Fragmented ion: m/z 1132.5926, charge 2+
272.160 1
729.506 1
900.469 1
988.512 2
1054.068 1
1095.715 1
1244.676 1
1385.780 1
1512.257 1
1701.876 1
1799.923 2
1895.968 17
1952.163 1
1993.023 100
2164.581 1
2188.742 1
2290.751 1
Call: SALPPPSLQTSEELGSTPTPVR
Confidence: weak, 60%
Interpreted peaks: 272.16 b3 | 988.51 y19-NH3²⁺ | 1701.88 y16 | 1895.97 y18 | 1993.02 y19

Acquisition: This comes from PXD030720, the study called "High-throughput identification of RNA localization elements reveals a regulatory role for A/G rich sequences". Biological source: Mus musculus. Experimental condition: material: RNA pull-down eluate from differentiated neuronal cell lysate; extract: desthiobiotinylated RNA affinity purification. The protease used was trypsin. Acquisition was done on Q Exactive HF. Processing: isotope clusters collapsed and converted to charge 1; other peaks left as measured.